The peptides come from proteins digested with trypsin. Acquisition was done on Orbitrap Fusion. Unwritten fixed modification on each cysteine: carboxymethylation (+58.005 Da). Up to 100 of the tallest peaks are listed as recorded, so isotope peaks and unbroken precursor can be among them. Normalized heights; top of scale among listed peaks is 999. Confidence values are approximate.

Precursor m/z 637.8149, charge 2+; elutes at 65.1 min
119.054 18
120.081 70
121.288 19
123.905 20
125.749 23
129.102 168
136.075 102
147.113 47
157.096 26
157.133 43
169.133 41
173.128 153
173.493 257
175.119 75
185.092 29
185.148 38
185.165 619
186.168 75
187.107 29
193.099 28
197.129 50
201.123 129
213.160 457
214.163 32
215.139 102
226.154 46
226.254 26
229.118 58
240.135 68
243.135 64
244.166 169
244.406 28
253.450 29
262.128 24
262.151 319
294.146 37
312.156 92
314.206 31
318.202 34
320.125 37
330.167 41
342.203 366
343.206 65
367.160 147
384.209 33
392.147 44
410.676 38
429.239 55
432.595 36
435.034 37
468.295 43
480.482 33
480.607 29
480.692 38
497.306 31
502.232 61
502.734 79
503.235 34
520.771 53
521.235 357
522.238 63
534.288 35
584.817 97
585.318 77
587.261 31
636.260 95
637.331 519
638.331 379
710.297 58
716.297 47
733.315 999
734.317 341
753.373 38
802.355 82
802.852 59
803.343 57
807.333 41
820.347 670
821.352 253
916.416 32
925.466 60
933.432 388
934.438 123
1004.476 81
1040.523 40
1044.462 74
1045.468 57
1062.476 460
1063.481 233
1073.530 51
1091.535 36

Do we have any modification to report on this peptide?
Nope.

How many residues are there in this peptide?
Residues: 12.

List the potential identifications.
LVELSPDGSDSR
Probability correct: 0.99

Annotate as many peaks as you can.
mz,ion
157.10,SP-28 internal
173.13,LS-28 internal
175.12,y1
185.09,SP internal
185.17,a2
186.17,a2 M+1
201.12,LS internal
213.16,b2
214.16,b2 M+1
215.14,EL-28 internal
229.12,VE internal
243.14,EL internal
262.15,y2
312.16,ELS-18 internal
314.21,a3
330.17,ELS internal
342.20,b3
343.21,b3 M+1
367.16,y7^2
410.68,y8^2
429.24,VELS internal
521.24,y5
522.24,y5 M+1
716.30,y7-17
733.32,y7
734.32,y7 M+1
820.35,y8
821.35,y8 M+1
916.42,y9-17
933.43,y9
934.44,y9 M+1
1044.46,y10-18
1045.47,y10-18 M+1
1062.48,y10
1063.48,y10 M+1

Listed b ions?
b2 and b3.

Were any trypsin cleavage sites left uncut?
No missed sites.

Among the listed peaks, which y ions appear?
y1, y2, y5, y7, y8, y9 and y10.